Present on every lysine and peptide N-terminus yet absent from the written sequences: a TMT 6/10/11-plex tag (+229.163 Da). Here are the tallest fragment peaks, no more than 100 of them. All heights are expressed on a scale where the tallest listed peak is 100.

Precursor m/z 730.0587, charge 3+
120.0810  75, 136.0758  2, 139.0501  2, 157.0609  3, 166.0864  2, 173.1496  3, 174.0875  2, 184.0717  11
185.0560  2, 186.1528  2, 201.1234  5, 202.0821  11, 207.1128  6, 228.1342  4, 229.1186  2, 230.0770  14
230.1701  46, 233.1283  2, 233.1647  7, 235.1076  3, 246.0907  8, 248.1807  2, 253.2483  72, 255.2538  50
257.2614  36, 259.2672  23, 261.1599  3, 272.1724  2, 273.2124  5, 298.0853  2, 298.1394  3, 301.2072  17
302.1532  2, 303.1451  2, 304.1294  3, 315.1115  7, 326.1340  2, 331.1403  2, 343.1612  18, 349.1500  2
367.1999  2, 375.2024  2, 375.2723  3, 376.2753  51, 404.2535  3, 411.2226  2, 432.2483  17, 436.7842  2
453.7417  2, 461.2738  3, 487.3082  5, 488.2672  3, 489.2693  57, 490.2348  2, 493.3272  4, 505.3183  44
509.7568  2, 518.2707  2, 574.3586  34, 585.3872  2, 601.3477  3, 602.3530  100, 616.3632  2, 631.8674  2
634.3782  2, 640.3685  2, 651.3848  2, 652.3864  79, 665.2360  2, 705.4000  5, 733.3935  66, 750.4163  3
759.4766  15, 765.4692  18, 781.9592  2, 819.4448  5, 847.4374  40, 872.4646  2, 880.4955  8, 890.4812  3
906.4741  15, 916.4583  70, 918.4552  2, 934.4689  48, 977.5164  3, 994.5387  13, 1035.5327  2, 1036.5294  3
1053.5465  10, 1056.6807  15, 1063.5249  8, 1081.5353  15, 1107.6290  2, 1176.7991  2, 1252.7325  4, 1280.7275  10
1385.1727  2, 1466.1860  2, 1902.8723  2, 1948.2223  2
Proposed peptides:
  AMGIMNSFINDIFEK (confident)
Formula: C93[13C]8H160N20[15N]2O27S2
Monoisotopic mass: 2187.1474 Da
Precursor error: +3.1 ppm
Share of listed intensity explained: 74%
Bond coverage: 14 of 14
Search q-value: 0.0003
Measured neutral mass: 2187.154 Da
Residues whose order the peaks leave open: none
Assigned peaks:
  376.2753 y1+
  505.3183 y2+
  652.3864 y3+
  765.4692 y4+
  880.4955 y5+
  994.5387 y6+
  1107.6290 y7+
  301.2072 b1+
  432.2483 b2+
  489.2693 b3+
  602.3530 b4+
  733.3935 b5+
  847.4374 b6+
  934.4689 b7+
  1081.5353 b8+
  487.3082 y2-H2O+
  634.3782 y3-H2O+
  977.5164 y6-NH3+
  916.4583 b7-H2O+
  1063.5249 b8-H2O+
  273.2124 a1+
  404.2535 a2+
  461.2738 a3+
  574.3586 a4+
  705.4000 a5+
  819.4448 a6+
  906.4741 a7+
  1053.5465 a8+
  174.0875 int. NS-CO
  184.0717 int. NS-H2O
  201.1234 int. DI-CO
  202.0821 int. NS
  207.1128 int. SF-CO
  228.1342 int. IN
  229.1186 int. DI
  230.0770 int. ND
  233.1647 int. FI-CO
  235.1076 int. SF
  246.0907 int. MN
  261.1599 int. FI
  302.1532 int. MGI
  331.1403 int. NSF-H2O
  343.1612 int. IND
  349.1500 int. NSF
  375.2024 int. FIN
  120.0810 immonium F
  230.1701 tag ion

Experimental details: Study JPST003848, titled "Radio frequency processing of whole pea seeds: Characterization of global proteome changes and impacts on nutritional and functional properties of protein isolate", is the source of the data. Origin (species): Lathyrus oleraceus subsp. oleraceus. Conditions of this sample: material: seed protein isolate. Protease used: trypsin. Which instrument? Q Exactive.